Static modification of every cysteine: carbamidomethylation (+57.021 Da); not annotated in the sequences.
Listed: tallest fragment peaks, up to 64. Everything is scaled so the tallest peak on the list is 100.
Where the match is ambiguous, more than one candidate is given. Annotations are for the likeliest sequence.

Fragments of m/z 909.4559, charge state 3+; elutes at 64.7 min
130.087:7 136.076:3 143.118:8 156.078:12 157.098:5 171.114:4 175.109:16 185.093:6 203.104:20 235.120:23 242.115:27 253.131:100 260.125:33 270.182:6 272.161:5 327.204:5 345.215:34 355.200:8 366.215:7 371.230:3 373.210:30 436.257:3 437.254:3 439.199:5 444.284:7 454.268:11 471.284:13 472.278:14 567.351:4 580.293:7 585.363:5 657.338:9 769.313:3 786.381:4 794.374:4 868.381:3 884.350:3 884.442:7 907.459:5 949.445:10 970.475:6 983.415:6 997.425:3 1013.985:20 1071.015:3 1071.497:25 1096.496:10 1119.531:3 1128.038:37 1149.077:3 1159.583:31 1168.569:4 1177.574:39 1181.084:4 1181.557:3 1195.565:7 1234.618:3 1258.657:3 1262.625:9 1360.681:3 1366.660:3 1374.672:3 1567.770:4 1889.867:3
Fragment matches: [(156.078, "y1"), (253.131, "y2"), (366.215, "y3"), (437.254, "y4"), (657.338, "y6"), (786.381, "y7"), (949.445, "y8"), (1159.583, "y10"), (580.293, "y10++"), (1258.657, "y11"), (884.442, "y16++"), (970.475, "y18++"), (1013.985, "y19++"), (1071.497, "y20++"), (1128.038, "y21++"), (1177.574, "y22++"), (1262.625, "y24++"), (203.104, "b2"), (260.125, "b3"), (373.210, "b4"), (472.278, "b5"), (585.363, "b6"), (1567.770, "b16"), (235.120, "y2-H2O"), (1119.531, "y21-NH3++"), (1168.569, "y22-H2O++"), (185.093, "b2-H2O"), (242.115, "b3-H2O"), (355.200, "b4-H2O"), (454.268, "b5-H2O"), (567.351, "b6-H2O"), (175.109, "a2"), (345.215, "a4"), (444.284, "a5"), (143.118, "int(GI-CO)"), (157.098, "int(GV)"), (171.114, "int(GI)"), (270.182, "int(GIV)"), (272.161, "int(TGI)"), (371.230, "int(TGIV)"), (136.076, "immonium Y")]
Top candidate: TTGIVLDSGDGVTHN(+0.98)VPIYEGYALPH [99%]
PTMs: deamidation on N15
Formula: C122H184N30O41
Mass error: +8.2 ppm
Bond coverage: 17 of 25
Neutral mass: 2725.346 Da
Residues whose order the peaks leave open: G9-D10, G11-N15, P17-I18, G21-Y22

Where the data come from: Organism: Homo sapiens. Conditions of this sample: clinical group: histologically normal; time: adult; material: heart; extract: basic reversed-phase peptide fractionation; method: basic reversed-phase fractionation, LTQ Orbitrap Velos; fraction: 13. Fragmentation: HCD.